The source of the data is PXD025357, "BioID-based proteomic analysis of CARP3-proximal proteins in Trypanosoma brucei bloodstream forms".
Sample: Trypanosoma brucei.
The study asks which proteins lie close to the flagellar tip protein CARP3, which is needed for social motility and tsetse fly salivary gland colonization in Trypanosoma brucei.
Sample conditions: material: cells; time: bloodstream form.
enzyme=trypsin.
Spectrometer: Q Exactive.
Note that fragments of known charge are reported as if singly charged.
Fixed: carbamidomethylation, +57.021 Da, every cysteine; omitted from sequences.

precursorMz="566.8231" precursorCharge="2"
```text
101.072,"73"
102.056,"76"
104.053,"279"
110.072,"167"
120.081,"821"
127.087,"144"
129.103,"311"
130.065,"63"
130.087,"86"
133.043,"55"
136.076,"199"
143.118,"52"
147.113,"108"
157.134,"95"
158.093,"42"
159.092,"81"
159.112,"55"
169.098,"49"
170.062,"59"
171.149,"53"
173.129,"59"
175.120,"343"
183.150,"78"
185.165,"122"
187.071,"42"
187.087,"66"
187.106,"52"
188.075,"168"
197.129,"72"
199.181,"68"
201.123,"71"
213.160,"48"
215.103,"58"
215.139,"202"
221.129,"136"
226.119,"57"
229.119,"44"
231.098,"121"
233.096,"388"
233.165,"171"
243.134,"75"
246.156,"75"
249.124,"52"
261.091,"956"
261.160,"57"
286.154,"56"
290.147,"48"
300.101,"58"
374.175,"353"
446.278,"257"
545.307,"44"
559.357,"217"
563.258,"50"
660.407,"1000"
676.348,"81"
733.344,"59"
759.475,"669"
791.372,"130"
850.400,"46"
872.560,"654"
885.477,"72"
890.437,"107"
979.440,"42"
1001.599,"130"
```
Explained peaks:
102.056 → immonium E
104.053 → immonium M
158.093 → y(1)-NH3
173.129 → int VT-CO
175.120 → y(1)
185.165 → int LV-CO
197.129 → int TL-H2O
201.123 → int VT
213.160 → int LV
215.139 → int TL
233.096 → a(2)
243.134 → int EL
261.091 → b(2)
374.175 → b(3)
446.278 → y(4)
559.357 → y(5)
660.407 → y(6)
759.475 → y(7)
872.560 → y(8)
1001.599 → y(9)
Peptide candidates:
1. MELVTLGITR, 0.99
PTMs: none
Theoretical neutral mass: 1131.6322 Da
Mass error: -0.5 ppm
Intensity explained: 57%
Bonds covered: 7 of 9
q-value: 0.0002
Residues the ladder does not order: G7-T9